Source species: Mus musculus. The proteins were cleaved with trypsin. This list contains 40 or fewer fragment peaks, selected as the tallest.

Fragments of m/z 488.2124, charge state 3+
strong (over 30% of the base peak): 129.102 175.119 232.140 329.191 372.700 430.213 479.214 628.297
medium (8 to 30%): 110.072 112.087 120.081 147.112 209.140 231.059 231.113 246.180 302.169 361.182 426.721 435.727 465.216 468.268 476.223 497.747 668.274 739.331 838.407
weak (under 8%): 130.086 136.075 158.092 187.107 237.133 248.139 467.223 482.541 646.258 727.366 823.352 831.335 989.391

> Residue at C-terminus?
Residue: arginine (R).

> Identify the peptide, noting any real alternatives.
KTDEGTYRC(triox)EGR
Reliability: high, 90%

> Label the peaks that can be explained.
y1 (175.119); y2 (232.140); y3 (361.182); y5 (668.274); y6 (831.335); y8 (989.391); b8^2 (476.223); y1-NH3 (158.092); b8-H2O^2 (467.223); parent-NH3^3 (482.541); imm. R-NH3 (112.087); imm. Y (136.075)

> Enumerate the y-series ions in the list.
y1, y2, y3, y5, y6 and y8.

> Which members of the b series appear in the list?
b8.

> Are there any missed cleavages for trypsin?
2, C-terminal to K1 and R8.

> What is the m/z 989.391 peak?
At m/z 989.391 the ion is y8, which denotes the last 8 residues (GTYRCEGR), charge 1+.